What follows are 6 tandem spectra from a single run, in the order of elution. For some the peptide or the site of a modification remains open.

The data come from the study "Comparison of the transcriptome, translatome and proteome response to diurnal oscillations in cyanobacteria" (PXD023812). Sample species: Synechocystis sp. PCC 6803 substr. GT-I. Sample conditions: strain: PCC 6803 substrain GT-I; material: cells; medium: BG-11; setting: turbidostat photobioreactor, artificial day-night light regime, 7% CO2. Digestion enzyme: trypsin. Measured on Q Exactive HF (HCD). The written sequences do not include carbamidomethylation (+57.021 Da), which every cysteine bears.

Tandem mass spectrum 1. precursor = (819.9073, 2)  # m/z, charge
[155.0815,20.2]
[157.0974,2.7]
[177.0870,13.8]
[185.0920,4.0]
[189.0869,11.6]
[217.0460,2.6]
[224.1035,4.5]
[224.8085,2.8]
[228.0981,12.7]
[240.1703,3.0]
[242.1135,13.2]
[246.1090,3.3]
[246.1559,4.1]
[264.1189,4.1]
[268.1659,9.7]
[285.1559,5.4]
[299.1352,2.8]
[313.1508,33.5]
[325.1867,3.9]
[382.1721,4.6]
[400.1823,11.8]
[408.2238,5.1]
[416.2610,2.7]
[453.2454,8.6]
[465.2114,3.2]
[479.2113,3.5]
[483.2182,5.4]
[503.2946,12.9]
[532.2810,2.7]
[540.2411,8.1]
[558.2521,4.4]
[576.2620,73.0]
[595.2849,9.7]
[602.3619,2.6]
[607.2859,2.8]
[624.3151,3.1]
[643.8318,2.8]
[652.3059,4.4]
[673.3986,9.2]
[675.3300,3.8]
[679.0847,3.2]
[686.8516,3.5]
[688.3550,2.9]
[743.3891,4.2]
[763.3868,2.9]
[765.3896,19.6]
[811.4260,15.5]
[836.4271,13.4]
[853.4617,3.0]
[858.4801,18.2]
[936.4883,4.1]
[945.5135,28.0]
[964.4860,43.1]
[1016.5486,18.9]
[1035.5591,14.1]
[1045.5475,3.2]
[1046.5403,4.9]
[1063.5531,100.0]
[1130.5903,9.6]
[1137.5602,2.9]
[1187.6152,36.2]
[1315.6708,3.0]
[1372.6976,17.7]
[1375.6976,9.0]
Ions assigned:
1063.5531 → b11
576.2620 → y7
964.4860 → b10
313.1508 → int(PSGA)
765.3896 → b8
1035.5591 → a11
177.0870 → y2
836.4271 → b9
242.1135 → int(PSG)
400.1823 → int(PSGAS)
189.0869 → int(ST)
595.2849 → b6
1375.6976 → b15
224.1035 → int(PSG-H2O)
558.2521 → y7-H2O
652.3059 → b7
264.1189 → y3
936.4883 → a10
185.0920 → int(PS)
325.1867 → int(QVP)
675.3300 → y8
479.2113 → y6
246.1090 → y3-H2O
1045.5475 → b11-H2O
624.3151 → a7
688.3550 → b15^2+
643.8318 → b14-H2O^2+
157.0974 → int(PS-CO)
532.2810 → b11^2+
Matches:
- LESGAHGIAQVPSGASTG: 99%
Bonds covered: 9 of 17 | Taxon: Synechocystis sp.

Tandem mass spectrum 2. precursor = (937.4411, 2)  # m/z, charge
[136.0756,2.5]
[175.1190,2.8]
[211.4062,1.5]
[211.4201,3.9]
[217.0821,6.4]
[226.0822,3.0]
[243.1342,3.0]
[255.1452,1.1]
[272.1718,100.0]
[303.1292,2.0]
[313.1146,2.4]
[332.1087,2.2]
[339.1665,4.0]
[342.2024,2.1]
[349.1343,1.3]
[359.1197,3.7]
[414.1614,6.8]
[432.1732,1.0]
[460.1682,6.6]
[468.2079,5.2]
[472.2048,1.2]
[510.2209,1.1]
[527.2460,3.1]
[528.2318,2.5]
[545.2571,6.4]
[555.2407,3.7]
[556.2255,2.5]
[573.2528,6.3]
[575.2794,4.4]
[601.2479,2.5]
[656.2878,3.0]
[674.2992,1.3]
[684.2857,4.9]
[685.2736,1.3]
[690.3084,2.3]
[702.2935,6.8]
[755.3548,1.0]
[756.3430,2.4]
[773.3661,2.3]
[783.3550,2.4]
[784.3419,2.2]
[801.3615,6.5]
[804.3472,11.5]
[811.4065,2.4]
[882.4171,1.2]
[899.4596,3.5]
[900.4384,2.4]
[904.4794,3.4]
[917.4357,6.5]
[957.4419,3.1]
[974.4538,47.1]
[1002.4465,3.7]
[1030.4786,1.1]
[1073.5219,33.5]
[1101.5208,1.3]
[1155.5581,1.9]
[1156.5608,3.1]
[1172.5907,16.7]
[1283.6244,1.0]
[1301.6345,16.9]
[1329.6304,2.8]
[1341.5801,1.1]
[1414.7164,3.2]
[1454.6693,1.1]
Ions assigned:
272.1718 → y2
974.4538 → y9
1073.5219 → y10
1301.6345 → y12
1172.5907 → y11
804.3472 → y7
702.2935 → b6
460.1682 → b4
801.3615 → b7
917.4357 → y8
545.2571 → a5
217.0821 → b2
573.2528 → b5
684.2857 → b6-H2O
575.2794 → y5
555.2407 → b5-H2O
359.1197 → int(DS(fo)Q)
1414.7164 → y13
243.1342 → int(LE)
175.1190 → y1
556.2255 → b5-NH3
783.3550 → b7-H2O
900.4384 → b8
690.3084 → y6
773.3661 → a7
784.3419 → b7-NH3
332.1087 → b3
342.2024 → int(LEV)
1155.5581 → y11-NH3
674.2992 → a6
685.2736 → b6-NH3
472.2048 → int(DS(fo)QL)
882.4171 → b8-H2O
255.1452 → y2-NH3
432.1732 → a4
1283.6244 → y12-H2O
Matches:
- TDS(fo)QLEVVGINDTSDPR: 90%
Bonds covered: 13 of 16 | Taxon: Synechocystis sp.

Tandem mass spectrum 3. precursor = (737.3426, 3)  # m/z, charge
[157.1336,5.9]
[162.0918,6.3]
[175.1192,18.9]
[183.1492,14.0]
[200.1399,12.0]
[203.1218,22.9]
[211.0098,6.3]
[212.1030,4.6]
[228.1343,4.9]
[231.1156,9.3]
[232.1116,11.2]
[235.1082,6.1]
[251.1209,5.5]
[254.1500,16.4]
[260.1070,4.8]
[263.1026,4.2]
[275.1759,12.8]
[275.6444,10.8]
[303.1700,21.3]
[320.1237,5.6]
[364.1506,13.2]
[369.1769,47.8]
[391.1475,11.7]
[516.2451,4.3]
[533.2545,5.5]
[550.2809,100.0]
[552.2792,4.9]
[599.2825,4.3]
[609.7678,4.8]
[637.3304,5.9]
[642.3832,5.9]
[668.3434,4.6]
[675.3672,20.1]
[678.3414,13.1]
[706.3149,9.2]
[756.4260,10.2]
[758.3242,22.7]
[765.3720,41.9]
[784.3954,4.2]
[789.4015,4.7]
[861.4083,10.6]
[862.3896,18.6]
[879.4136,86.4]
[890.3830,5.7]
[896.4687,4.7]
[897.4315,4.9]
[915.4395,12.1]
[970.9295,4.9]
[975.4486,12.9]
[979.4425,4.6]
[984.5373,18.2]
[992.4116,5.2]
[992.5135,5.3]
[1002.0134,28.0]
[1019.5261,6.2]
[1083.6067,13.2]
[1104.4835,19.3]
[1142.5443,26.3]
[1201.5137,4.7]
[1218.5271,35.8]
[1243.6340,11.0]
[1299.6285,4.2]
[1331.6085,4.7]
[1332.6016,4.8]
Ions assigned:
550.2809 → y4
879.4136 → y7
369.1769 → b4
765.3720 → y6
1218.5271 → b11
1104.4835 → b10
175.1192 → y1
862.3896 → y7-NH3
254.1500 → b3
364.1506 → int(DFT)
678.3414 → y5
975.4486 → b9
200.1399 → int(NI-CO)
275.6444 → y4^2+
861.4083 → y7-H2O
235.1082 → int(DF-CO)
533.2545 → y4-NH3
228.1343 → int(NI)
609.7678 → b11^2+
1332.6016 → y11-H2O
1331.6085 → b12
516.2451 → b5
599.2825 → b6-H2O
263.1026 → int(DF)
Matches:
- (+26)-GGLDFTKDDENINSQPFMR: 85%
- anything else: 15%
Bonds covered: 11 of 18 | Taxon: Synechocystis sp.

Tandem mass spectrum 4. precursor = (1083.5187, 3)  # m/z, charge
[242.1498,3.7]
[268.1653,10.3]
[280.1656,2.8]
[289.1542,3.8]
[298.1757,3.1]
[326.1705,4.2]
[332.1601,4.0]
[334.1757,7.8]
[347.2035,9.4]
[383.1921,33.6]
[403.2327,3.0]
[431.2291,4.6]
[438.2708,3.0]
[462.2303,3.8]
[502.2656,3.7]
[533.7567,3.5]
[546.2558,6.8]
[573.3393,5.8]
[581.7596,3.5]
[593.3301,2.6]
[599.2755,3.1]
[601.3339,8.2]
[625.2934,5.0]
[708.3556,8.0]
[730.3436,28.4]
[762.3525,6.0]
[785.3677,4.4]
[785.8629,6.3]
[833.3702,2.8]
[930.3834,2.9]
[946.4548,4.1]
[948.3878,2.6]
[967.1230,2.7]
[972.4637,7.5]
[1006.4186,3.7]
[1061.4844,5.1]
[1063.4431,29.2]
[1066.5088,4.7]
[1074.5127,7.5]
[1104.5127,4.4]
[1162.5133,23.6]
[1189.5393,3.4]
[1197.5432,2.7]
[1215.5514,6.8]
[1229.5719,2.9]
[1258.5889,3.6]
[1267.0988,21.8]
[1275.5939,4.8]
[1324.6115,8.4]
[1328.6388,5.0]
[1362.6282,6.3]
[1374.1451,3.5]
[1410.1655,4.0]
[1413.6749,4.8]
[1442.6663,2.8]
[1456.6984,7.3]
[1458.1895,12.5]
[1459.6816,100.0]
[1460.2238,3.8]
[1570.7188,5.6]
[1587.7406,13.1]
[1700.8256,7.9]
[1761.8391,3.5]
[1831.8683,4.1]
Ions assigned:
1459.6816 → y13
383.1921 → int(PAVD)
1063.4431 → y9
730.3436 → y13^2+
1162.5133 → y10
1267.0988 → y23^2+
1587.7406 → y14
1458.1895 → y27^2+
268.1653 → int(PAV)
347.2035 → y3
1324.6115 → y24^2+
601.3339 → b6
1700.8256 → y15
334.1757 → b3
972.4637 → y27^3+
785.8629 → y14-NH3^2+
1362.6282 → y12
762.3525 → y6
573.3393 → a6
1570.7188 → y14-NH3
625.2934 → y5
1275.5939 → y11
431.2291 → b4
785.3677 → y14-H2O^2+
1104.5127 → y20^2+
326.1705 → int(DPL)
1831.8683 → y16
332.1601 → int(YPA)
462.2303 → y4
502.2656 → b5
1006.4186 → y8
242.1498 → int(LQ)
1374.1451 → y25^2+
581.7596 → y10^2+
298.1757 → int(PSI)
403.2327 → a4
1442.6663 → y13-NH3
280.1656 → int(PSI-H2O)
593.3301 → int(PAVDPL)
Matches:
- GIYPAVDPLDSTSTMLQPSIVGS(fo)EHYDTAR: 85%
- anything else: 15%
Bonds covered: 19 of 29 | Taxon: Synechocystis sp.

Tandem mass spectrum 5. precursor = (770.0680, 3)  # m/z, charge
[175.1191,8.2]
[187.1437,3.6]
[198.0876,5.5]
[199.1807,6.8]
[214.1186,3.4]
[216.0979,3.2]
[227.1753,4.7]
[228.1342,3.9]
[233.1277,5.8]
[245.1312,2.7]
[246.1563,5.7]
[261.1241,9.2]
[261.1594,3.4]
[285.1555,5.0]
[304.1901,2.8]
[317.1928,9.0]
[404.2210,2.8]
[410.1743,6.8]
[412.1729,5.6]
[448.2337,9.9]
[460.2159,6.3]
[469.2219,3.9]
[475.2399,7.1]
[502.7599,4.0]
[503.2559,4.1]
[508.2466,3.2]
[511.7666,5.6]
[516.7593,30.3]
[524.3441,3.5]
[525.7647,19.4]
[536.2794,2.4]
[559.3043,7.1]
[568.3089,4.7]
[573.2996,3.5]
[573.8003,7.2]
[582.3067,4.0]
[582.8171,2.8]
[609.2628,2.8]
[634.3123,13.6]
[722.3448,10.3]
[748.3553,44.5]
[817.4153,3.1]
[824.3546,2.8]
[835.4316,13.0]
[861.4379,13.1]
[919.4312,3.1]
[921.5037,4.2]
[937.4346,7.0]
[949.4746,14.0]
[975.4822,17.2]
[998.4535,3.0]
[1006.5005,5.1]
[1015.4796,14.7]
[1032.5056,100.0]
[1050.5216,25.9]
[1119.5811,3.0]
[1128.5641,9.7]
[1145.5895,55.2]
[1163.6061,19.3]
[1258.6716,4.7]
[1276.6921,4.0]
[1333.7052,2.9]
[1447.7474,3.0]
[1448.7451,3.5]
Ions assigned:
1032.5056 → y9
1145.5895 → y10
748.3553 → y6
516.7593 → y9^2+
1050.5216 → b10
525.7647 → b10^2+
1163.6061 → b11
975.4822 → y8
1015.4796 → y9-NH3
949.4746 → b9
634.3123 → y5
861.4379 → y7
835.4316 → b8
722.3448 → b7
448.2337 → y4
1128.5641 → y10-NH3
317.1928 → y3
175.1191 → y1
475.2399 → b9^2+
199.1807 → a2
246.1563 → y2
198.0876 → int(NT-H2O)
285.1555 → int(LGN)
227.1753 → b2
1258.6716 → y11
1276.6921 → b12
582.3067 → b11^2+
228.1342 → int(IN)
573.2996 → y10^2+
1448.7451 → b14 13C
216.0979 → int(NT)
508.2466 → y9-NH3^2+
817.4153 → b8-H2O
1447.7474 → b14
1333.7052 → b13
536.2794 → b5
Matches:
- LLGHN(deam)GEINTLLGNINWMAAR: 95%
Bonds covered: 16 of 20 | Taxon: Synechocystis sp.

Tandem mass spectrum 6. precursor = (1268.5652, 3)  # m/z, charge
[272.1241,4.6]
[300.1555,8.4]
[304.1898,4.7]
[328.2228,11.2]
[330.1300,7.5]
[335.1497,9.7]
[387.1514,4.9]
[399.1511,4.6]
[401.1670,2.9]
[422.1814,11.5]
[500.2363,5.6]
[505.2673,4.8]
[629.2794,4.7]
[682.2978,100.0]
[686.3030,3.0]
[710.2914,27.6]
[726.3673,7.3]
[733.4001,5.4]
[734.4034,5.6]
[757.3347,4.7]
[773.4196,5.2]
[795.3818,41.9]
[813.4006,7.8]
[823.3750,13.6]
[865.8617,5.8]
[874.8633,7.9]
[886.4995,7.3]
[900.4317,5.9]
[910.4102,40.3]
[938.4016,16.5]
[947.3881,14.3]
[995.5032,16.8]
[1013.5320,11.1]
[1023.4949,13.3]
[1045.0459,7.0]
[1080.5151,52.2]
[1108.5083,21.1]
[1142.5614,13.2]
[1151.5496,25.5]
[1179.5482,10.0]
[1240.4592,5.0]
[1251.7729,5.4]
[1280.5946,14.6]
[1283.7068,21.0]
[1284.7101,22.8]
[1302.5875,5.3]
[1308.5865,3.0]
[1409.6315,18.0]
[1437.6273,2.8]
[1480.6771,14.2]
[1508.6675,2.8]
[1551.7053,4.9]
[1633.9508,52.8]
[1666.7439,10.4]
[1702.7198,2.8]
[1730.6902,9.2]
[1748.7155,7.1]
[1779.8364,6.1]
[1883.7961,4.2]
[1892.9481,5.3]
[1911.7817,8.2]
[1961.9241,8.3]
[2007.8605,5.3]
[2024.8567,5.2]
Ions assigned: -
Matches: no confident match